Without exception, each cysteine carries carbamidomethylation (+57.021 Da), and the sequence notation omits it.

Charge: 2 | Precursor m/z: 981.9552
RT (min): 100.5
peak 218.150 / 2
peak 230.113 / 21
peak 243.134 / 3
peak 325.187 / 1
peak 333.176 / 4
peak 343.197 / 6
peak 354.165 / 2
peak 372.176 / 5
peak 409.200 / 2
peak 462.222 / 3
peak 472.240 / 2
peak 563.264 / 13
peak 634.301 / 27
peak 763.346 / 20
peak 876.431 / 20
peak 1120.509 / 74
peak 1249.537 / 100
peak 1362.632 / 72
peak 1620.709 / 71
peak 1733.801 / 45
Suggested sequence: TQLEELEDELQ(+0.98)ATEDAK
Confidence: 99%
Mods: deamidation on Q11
Monoisotopic mass: 1961.8953 Da
Precursor mass error: +0.3 ppm
Bond coverage: 13 of 16
Order not shown by the fragments: T1-Q2, D8-E9, A16-K17
Identified fragments:
218.150  y_2
230.113  b_2
243.134  internal LE
325.187  b_3-H2O
333.176  y_3
343.197  b_3
354.165  internal LEE-H2O
372.176  internal LEE
462.222  y_4
472.240  b_4
563.264  y_5
634.301  y_6
763.346  y_7
876.431  y_8
1120.509  y_10
1249.537  y_11
1362.632  y_12
1620.709  y_14
1733.801  y_15

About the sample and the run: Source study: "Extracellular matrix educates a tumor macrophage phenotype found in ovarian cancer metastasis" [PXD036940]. The biological source of the sample is Homo sapiens. Recorded for this sample: clinical group: ovarian cancer metastasis; extract: ECM enrichment, urea solubilization, trypsin digest. Enzyme used for proteolysis: trypsin. The mass spectrometer was Q Exactive.